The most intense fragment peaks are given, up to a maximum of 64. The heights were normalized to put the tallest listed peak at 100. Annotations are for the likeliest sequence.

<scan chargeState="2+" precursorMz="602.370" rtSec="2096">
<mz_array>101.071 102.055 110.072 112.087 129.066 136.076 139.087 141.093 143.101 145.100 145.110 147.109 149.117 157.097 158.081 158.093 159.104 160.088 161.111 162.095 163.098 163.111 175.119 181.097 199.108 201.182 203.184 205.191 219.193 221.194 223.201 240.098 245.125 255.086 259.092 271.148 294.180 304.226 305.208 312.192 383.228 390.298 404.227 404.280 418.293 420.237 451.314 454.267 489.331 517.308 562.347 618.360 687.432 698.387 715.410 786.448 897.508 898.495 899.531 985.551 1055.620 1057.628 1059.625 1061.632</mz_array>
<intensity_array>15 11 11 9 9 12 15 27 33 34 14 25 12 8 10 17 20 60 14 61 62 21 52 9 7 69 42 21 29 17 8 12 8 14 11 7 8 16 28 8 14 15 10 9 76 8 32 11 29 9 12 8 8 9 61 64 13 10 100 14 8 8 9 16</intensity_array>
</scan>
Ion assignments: 175.12 -> y_1; 404.23 -> y_4; 517.31 -> y_5; 618.36 -> y_6; 715.41 -> y_7; 786.45 -> y_8; 418.29 -> b_1; 489.33 -> b_2; 687.43 -> b_4; 158.09 -> y_1-17; 245.13 -> y_2-17; 698.39 -> y_7-17; 390.30 -> a_1; 294.18 -> int. PTL-18; 312.19 -> int. PTL; 383.23 -> int. APTL; 454.27 -> int. PTLAA; 112.09 -> immonium R-17
Ranking:
#1 [iTRAQ8plex]-LAPTLAASR: confident
Mods: an iTRAQ 8-plex tag on the N-terminus
Theoretical neutral mass: 1202.7290 Da
Measured neutral mass: 1202.725 Da
Cleavage: one end was not made by the enzyme

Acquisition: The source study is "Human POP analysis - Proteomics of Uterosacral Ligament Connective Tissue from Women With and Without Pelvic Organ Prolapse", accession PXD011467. Organism: Homo sapiens. Sample conditions: material: uterosacral ligament connective tissue. The protein sample was treated with trypsin for digestion. Acquisition instrument: Q Exactive.